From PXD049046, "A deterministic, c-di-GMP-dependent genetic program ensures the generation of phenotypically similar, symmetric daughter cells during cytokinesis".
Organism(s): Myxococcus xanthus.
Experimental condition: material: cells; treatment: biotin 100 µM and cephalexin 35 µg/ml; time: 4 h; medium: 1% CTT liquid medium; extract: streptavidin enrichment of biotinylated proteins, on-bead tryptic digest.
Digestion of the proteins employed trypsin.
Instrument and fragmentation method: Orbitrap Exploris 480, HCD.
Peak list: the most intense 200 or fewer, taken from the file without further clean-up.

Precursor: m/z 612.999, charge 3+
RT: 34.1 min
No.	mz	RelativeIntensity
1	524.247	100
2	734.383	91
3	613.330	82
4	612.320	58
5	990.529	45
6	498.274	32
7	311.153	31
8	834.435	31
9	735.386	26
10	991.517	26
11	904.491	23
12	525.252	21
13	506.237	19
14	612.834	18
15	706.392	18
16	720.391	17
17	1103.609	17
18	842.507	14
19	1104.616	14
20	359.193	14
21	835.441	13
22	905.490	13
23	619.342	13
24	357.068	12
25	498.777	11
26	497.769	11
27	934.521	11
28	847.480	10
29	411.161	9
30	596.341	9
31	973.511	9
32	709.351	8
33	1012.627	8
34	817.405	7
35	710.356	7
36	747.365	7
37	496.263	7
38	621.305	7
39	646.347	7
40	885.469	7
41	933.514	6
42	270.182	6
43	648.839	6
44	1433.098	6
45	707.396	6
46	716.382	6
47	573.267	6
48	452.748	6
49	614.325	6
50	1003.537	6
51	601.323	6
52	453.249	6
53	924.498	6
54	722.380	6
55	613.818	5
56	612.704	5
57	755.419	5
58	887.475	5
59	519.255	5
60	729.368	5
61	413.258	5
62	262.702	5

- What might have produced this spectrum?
  HDGTLPIIGVNTFLDPK - 0.99

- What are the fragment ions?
  y_3: 359.193
y_5: 619.342
y_6: 720.391
y_7: 834.435
y_8: 933.514
y_9: 990.529
y_10: 1103.609
b_4: 411.161
b_5: 524.247
b_6: 621.305
b_6++: 311.153
b_7: 734.383
b_8: 847.480
b_9: 904.491
b_9++: 452.748
y_7-NH3: 817.405
y_9-NH3: 973.511
b_5-H2O: 506.237
b_7-H2O: 716.382
a_7: 706.392
int IGV: 270.182
b_9++ 13C: 453.249
b_5 13C: 525.252
a_7 13C: 707.396
b_7 13C: 735.386
y_7 13C: 835.441
b_9 13C: 905.490
y_10 13C: 1104.616

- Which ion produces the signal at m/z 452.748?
  mz=452.748; ion=b_9++; description=the first 9 residues (HDGTLPIIG), charge 2+